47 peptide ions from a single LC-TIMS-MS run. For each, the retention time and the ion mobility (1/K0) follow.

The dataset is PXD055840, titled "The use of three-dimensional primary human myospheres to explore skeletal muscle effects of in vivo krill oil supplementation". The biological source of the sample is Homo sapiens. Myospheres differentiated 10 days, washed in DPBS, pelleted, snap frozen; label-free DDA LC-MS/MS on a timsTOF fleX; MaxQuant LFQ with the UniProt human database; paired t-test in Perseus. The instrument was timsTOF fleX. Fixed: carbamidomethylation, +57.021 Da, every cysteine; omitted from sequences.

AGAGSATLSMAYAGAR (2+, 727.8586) RT 22.1 min; 1/K0 = 0.969
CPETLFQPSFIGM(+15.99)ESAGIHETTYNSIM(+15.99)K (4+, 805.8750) RT 33.0 min; 1/K0 = 0.991
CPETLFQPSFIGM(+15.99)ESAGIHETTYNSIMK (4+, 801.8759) RT 34.8 min; 1/K0 = 0.993
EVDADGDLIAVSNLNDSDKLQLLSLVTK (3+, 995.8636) RT 41.1 min; 1/K0 = 1.043
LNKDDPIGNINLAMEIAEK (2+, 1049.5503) RT 34.7 min; 1/K0 = 1.182
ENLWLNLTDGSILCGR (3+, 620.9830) RT 41.2 min; 1/K0 = 0.866
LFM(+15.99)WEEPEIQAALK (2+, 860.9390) RT 36.5 min; 1/K0 = 1.050
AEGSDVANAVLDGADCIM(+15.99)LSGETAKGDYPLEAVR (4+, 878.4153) RT 35.6 min; 1/K0 = 1.050
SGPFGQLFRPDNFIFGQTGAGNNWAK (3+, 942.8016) RT 39.5 min; 1/K0 = 0.971
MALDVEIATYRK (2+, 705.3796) RT 25.8 min; 1/K0 = 0.989
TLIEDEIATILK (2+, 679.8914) RT 41.8 min; 1/K0 = 0.965
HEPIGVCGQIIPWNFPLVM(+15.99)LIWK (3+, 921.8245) RT 42.1 min; 1/K0 = 1.000
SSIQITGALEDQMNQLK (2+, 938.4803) RT 33.3 min; 1/K0 = 1.101
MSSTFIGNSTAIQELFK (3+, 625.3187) RT 38.3 min; 1/K0 = 0.884
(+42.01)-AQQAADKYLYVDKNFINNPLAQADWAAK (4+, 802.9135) RT 36.8 min; 1/K0 = 0.965
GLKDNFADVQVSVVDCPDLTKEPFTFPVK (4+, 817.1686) RT 36.1 min; 1/K0 = 0.978
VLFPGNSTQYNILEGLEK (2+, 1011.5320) RT 38.0 min; 1/K0 = 1.161
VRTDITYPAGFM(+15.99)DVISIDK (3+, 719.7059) RT 32.8 min; 1/K0 = 0.864
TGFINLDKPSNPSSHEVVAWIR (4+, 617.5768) RT 30.7 min; 1/K0 = 0.909
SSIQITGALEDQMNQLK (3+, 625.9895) RT 33.2 min; 1/K0 = 0.858
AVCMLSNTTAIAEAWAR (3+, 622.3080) RT 36.2 min; 1/K0 = 0.889
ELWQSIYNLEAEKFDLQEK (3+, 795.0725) RT 38.1 min; 1/K0 = 0.987
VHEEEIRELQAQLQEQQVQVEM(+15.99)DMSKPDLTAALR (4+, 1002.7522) RT 33.4 min; 1/K0 = 1.103
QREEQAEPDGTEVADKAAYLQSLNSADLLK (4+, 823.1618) RT 31.3 min; 1/K0 = 1.031
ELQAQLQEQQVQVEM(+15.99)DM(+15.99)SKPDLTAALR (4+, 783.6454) RT 29.4 min; 1/K0 = 0.950
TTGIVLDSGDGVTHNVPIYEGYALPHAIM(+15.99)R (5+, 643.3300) RT 32.1 min; 1/K0 = 0.925
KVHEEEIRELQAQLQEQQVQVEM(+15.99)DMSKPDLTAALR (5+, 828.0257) RT 32.0 min; 1/K0 = 1.008
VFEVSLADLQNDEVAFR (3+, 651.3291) RT 38.5 min; 1/K0 = 0.878
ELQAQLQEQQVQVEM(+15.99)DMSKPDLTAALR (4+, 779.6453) RT 33.1 min; 1/K0 = 0.963
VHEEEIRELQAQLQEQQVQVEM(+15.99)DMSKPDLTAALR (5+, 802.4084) RT 33.4 min; 1/K0 = 0.974
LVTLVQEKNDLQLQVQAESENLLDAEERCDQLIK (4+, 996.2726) RT 38.4 min; 1/K0 = 1.136
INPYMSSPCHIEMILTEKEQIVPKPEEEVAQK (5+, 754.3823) RT 31.9 min; 1/K0 = 0.983
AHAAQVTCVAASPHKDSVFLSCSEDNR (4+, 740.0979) RT 16.9 min; 1/K0 = 0.954
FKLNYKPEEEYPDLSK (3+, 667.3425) RT 23.1 min; 1/K0 = 0.854
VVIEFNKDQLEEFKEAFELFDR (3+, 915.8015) RT 41.9 min; 1/K0 = 1.100
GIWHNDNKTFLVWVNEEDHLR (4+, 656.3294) RT 32.4 min; 1/K0 = 0.889
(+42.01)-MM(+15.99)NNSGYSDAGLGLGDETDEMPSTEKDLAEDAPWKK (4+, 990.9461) RT 33.3 min; 1/K0 = 1.078
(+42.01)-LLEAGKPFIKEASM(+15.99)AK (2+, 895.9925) RT 34.0 min; 1/K0 = 1.176
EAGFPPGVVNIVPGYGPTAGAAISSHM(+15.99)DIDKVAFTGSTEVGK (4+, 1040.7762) RT 34.6 min; 1/K0 = 1.159
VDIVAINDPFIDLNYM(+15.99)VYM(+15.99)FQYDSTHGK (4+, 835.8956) RT 42.0 min; 1/K0 = 0.959
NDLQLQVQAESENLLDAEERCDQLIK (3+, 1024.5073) RT 36.2 min; 1/K0 = 1.046
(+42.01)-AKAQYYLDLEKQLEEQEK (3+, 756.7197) RT 21.8 min; 1/K0 = 0.919
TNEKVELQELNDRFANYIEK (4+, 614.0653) RT 31.0 min; 1/K0 = 0.860
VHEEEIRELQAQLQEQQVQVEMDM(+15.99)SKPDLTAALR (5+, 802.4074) RT 33.4 min; 1/K0 = 0.994
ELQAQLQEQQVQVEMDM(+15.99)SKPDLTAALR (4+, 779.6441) RT 32.1 min; 1/K0 = 0.950
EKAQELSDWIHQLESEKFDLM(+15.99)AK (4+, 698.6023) RT 36.6 min; 1/K0 = 0.906
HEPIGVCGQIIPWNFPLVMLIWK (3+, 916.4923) RT 42.1 min; 1/K0 = 1.000